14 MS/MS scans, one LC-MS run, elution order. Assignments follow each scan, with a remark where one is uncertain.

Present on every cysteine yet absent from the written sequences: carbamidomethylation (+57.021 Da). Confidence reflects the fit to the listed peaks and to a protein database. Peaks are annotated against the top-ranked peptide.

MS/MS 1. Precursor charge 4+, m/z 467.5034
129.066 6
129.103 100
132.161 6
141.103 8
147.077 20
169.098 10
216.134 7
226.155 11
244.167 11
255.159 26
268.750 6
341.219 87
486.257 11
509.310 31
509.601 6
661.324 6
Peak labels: y2 +PK = 244.167, y3 +P = 341.219, y5 +PA = 509.310, y5²⁺ = 255.159, b6 = 661.324, b14³⁺ = 509.601, y1-H2O = 129.103, y2-H2O = 226.155, a2 = 147.077, PA-CO internal = 141.103, PA internal = 169.098, SK internal = 216.134
First choice: SSKTEQPKEQSKPAPPK - high, 90%
Elemental formula: C80H135N23O28
Bonds covered: 4 of 16
Neutral mass: 1865.984 Da

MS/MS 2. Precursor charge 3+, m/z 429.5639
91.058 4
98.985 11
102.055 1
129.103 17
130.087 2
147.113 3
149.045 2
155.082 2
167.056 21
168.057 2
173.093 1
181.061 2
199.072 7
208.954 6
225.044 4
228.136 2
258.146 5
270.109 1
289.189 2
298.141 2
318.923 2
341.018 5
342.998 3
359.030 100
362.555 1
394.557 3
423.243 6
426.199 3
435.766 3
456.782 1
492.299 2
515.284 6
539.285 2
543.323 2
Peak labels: y1 +K = 147.113, y9²⁺ = 515.284, b2 +KE = 258.146, y1-H2O = 129.103, y1-NH3 = 130.087, imm. E = 102.055
First choice: KETELHTLGMK - low, 60%
Neutral mass: 1285.670 Da

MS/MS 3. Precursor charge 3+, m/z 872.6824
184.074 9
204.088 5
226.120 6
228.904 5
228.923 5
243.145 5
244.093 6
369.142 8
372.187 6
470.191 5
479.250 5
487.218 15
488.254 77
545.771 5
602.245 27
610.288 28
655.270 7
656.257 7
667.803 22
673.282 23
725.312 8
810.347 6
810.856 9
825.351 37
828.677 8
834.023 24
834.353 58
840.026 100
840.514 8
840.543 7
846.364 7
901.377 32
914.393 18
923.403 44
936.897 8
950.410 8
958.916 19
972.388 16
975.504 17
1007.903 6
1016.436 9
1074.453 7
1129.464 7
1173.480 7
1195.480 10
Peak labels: y9 = 975.504, y9²⁺ = 488.254, y10²⁺ +D = 545.771, y11²⁺ +E = 610.288, y12²⁺ +D = 667.803, y13²⁺ +D = 725.312, y17²⁺ = 972.388, y18²⁺ +A = 1007.903, b2 +KN = 243.145, b3 +E = 372.187, b4 +D = 487.218, b5 +D = 602.245, b6 +A = 673.282, y9-H2O²⁺ = 479.250, y15-H3PO4²⁺ = 810.347, y17-H3PO4²⁺ = 923.403, y18-H3PO4²⁺ = 958.916, y19-H3PO4²⁺ = 1016.436, y22-H3PO4²⁺ = 1195.480, b2-NH3 = 226.120, b4-NH3 = 470.191, b6-H2O = 655.270, b6-NH3 = 656.257, parent-H3PO4³⁺ = 840.026, NE internal = 244.093, y15-H3PO4²⁺ M+1 = 810.856
First choice: KNEDDAPETS(+79.97)DDEDQRAETAGSR - moderate, 70%; else KNEDDAPET(+79.97)SDDEDQRAETAGSR - very low, 30%
Neutral mass: 2615.025 Da

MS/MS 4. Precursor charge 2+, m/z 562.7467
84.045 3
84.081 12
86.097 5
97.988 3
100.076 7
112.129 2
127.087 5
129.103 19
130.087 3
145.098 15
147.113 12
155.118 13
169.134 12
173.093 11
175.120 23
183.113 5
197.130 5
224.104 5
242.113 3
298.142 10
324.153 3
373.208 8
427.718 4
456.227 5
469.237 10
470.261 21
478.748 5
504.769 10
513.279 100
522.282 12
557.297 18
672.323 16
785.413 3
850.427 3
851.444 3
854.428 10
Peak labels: y1 +K = 147.113, y3 +PE = 373.208, y4 +P = 470.261, y5 +S = 557.297, y6 +D = 672.323, y7 +L = 785.413, b2 +AT = 173.093, y1-H2O = 129.103, y1-NH3 = 130.087, y8-H3PO4 = 854.428, y8-H3PO4²⁺ = 427.718, b3-H3PO4 = 242.113, a2 = 145.098, imm. E-H2O = 84.045, imm. K-NH3 = 84.081, imm. L/I = 86.097
First choice: ATS(+79.97)LDSPPEK - very high, 99%
Elemental formula: C44H74N11O21P
Bonds covered: 7 of 9
Neutral mass: 1123.479 Da

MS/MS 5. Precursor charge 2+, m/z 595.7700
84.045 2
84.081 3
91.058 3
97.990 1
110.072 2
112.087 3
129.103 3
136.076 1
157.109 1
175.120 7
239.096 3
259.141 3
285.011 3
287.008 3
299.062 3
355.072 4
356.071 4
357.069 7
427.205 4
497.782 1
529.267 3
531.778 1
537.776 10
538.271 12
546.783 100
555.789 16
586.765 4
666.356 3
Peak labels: y1 +R = 175.120, y6 = 666.356, y1-H2O = 157.109, y2-NH3 = 259.141, b4-H3PO4 = 427.205, parent-H3PO4²⁺ = 546.783, parent-H2O²⁺ = 586.765, imm. R-NH3 = 112.087
First choice: RSNS(+79.97)FSGVTR - very low, 30%; else RS(+79.97)NSFSGVTR - very low, 25%
Neutral mass: 1189.525 Da

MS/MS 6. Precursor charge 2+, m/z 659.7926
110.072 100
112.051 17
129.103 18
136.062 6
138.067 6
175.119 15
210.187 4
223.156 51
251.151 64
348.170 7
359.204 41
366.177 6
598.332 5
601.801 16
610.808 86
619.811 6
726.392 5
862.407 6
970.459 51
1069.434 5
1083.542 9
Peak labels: y1 +R = 175.119, y3 +PS = 359.204, b2 +HL = 251.151, b3 +D = 366.177, y6-H3PO4 = 598.332, y7-H3PO4 = 726.392, y9-H3PO4 = 970.459, y10-H3PO4 = 1083.542, b3-H2O = 348.170, b8-H3PO4 = 862.407, a2 = 223.156, parent-H3PO4²⁺ = 610.808, imm. H = 110.072
First choice: HLDEQGLS(+79.97)PSR - very high, 99%
Elemental formula: C51H84N17O22P
Bonds covered: 4 of 10
Neutral mass: 1317.571 Da

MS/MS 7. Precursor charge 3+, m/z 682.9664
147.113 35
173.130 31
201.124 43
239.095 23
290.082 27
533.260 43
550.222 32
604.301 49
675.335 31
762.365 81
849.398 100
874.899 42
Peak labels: y1 +K = 147.113, y5 = 533.260, y6 +A = 604.301, y7 +A = 675.335, y8 +S = 762.365, y9 +S = 849.398, b2 +VT = 201.124, b9²⁺ = 550.222, y17-H3PO4²⁺ = 874.899, a2 = 173.130
First choice: VTSTS(+79.97)REEEVSSAAGEEAK - low, 40%; else VTS(+79.97)TSREEEVSSAAGEEAK - very low, 25%; else VTST(+79.97)SREEEVSSAAGEEAK - very low, 20%
Neutral mass: 2045.877 Da

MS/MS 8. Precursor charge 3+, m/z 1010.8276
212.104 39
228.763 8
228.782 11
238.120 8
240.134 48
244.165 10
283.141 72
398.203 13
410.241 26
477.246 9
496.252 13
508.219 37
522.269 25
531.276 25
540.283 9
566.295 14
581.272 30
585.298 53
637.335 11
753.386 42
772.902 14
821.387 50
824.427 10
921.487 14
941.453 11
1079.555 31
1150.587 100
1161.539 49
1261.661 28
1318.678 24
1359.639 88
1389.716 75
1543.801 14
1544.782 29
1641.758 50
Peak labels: y2 +PK = 244.165, y4 +PS(+79.97) = 508.219, y10 = 1161.539, y10²⁺ = 581.272, y12 +PT = 1359.639, y15 +PNA = 1641.758, y15²⁺ = 821.387, b6 = 585.298, b8 +PA = 753.386, b10 +PA = 921.487, b12 +SA = 1079.555, b12²⁺ = 540.283, b13 +A = 1150.587, b15 +PA = 1318.678, b16 +A = 1389.716, y4-H3PO4 = 410.241, y12-H3PO4 = 1261.661, y15-H3PO4 = 1543.801, b5-H2O = 496.252, b12-H2O²⁺ = 531.276, PN internal = 212.104, AAP internal = 240.134, APN internal = 283.141, PTAQ internal = 398.203, PAAPNA internal = 522.269
First choice: KAQDAAPAPASAAPAAPNAPTPTAQQQPS(+79.97)PK - high, 90%
Elemental formula: C127H205N38O46P
Bonds covered: 11 of 30
Neutral mass: 3029.461 Da

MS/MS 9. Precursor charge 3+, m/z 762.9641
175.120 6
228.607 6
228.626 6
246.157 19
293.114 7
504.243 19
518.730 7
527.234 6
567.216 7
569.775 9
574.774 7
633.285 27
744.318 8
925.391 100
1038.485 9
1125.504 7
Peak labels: y1 +R = 175.120, y2 +A = 246.157, y4 +EE = 504.243, y5 +E = 633.285, y7 +YE = 925.391, y8 +I = 1038.485, y9 +S = 1125.504, y6-H2O = 744.318, YE internal = 293.114
First choice: SS(+79.97)HSSKS(+79.97)VDSSIYEEEEAR - very low, 5%; else SSHS(+79.97)SKS(+79.97)VDSSIYEEEEAR - very low, 5%; else SS(+79.97)HS(+79.97)SKSVDSSIYEEEEAR - very low, 5%; else SSHS(+79.97)S(+79.97)KSVDSSIYEEEEAR - very low, 5%
Neutral mass: 2285.870 Da

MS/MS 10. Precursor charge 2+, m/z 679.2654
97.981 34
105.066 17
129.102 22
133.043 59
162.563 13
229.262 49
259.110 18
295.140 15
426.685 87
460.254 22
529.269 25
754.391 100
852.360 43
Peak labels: y4 = 460.254, y7 +PQS(+79.97) = 852.360, y7²⁺ = 426.685, b2 +(-17.03)-QF = 259.110, y5-H3PO4 = 529.269, y7-H3PO4 = 754.391, imm. C(cam) = 133.043
First choice: (-17.03)-QFSCPQS(+79.97)PTSR - high, 90%
Elemental formula: C53H81N16O22PS
Bonds covered: 3 of 10
Neutral mass: 1356.516 Da

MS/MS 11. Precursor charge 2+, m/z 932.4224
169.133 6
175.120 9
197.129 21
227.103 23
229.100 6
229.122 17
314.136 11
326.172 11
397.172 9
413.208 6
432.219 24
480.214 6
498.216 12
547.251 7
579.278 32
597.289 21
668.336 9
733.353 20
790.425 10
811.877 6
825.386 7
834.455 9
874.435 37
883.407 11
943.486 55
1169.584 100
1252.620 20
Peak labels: y1 +R = 175.120, y3 +QE = 432.219, y4 +D = 547.251, y6 +SV = 733.353, y8 +PL = 943.486, y10 +PE = 1169.584, b2 +VP = 197.129, b3 +E = 326.172, b4 +S = 413.208, y11-H3PO4 = 1252.620, b6-H3PO4 = 597.289, a2 = 169.133, PE internal = 227.103, PES internal = 314.136
First choice: VPESTT(+79.97)PEPLSVDQER - high, 95%
Elemental formula: C75H123N20O33P
Bonds covered: 9 of 15
Neutral mass: 1862.830 Da

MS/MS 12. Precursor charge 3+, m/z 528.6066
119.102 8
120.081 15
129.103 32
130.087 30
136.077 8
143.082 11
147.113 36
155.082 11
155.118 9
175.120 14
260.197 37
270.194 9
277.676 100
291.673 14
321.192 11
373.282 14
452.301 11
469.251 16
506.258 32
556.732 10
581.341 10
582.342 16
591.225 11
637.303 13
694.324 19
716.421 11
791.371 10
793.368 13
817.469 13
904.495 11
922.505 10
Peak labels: y1 +K = 147.113, y2 +L = 260.197, y3 +I = 373.282, y6 +EDV = 716.421, y7 +T = 817.469, y8 +S = 904.495, b9²⁺ = 556.732, y1-H2O = 129.103, y1-NH3 = 130.087, b4-H3PO4 = 469.251, b5-H3PO4 = 582.342, b5-H3PO4²⁺ = 291.673
First choice: RKDS(+79.97)ISTEDVILK - very high, 98%
Elemental formula: C64H115N18O26P
Bonds covered: 7 of 12
Neutral mass: 1582.798 Da

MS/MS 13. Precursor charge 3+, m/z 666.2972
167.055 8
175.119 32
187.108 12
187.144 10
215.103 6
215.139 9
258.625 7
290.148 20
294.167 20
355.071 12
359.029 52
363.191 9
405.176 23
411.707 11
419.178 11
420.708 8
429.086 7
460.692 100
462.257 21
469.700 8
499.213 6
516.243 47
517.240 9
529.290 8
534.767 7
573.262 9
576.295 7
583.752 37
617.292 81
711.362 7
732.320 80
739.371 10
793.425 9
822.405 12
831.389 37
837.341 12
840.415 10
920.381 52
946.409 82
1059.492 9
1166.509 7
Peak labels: y1 +R = 175.119, y2 +D = 290.148, y4 +PE = 516.243, y4²⁺ = 258.625, y5 +T = 617.292, y6 +D = 732.320, y7 +V = 831.389, y8 +D = 946.409, y9 +I = 1059.492, b2 +RH = 294.167, b7 = 837.341, b7²⁺ = 419.178, b8²⁺ +T = 469.700, b10 +ID = 1166.509, b10²⁺ = 583.752, y4-NH3 = 499.213, b3-H3PO4 = 363.191, b4-H3PO4 = 462.257, b6-H3PO4 = 576.295, b7-H3PO4 = 739.371, b8-H3PO4 = 840.415, b8-H2O = 920.381, b8-H3PO4²⁺ = 420.708, b8-H2O²⁺ = 460.692, b9-H2O²⁺ = 517.240, b10-H3PO4²⁺ = 534.767, DV-CO internal = 187.108, TI-CO internal = 187.144, DV internal = 215.103, TI internal = 215.139
First choice: RHS(+79.97)VGGYTIDVDTPEDR - very high, 99%
Elemental formula: C80H126N25O33P
Bonds covered: 10 of 16
Neutral mass: 1995.870 Da

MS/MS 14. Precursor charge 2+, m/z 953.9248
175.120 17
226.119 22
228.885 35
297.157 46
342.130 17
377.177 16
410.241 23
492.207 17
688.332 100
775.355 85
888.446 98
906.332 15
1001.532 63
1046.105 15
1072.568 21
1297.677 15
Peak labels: y1 +R = 175.120, y3 +SD = 377.177, y4 +D = 492.207, y6 +PV = 688.332, y7 +S = 775.355, y8 +L = 888.446, y9 +I = 1001.532, y10 +A = 1072.568, y12 +PQ = 1297.677, b3 +(-17.03)-QET = 342.130, b8 = 906.332, PQ internal = 226.119, PQA internal = 297.157, PQAI internal = 410.241
First choice: (-17.03)-QETST(+79.97)PQAILSPVDSDR - moderate, 70%; else (-17.03)-QETS(+79.97)TPQAILSPVDSDR - very low, 25%
Neutral mass: 1905.835 Da

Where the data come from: The analysed material came from Caenorhabditis elegans. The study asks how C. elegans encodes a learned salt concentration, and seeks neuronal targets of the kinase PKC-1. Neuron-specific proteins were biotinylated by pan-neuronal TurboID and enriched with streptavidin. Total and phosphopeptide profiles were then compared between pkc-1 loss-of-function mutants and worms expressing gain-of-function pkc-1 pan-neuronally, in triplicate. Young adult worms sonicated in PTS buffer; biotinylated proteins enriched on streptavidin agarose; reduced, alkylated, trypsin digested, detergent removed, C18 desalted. Sample details: material: whole animals, neuronal proteins labelled by TurboID; genotype: pan-neuronal pkc-1(A160E) gain of function; pan-neuronal TurboID; time: young adult; extract: streptavidin-enriched proteins, phosphopeptides. The digest was prepared with trypsin. The spectra come from Q Exactive HF, and fragmentation was by HCD.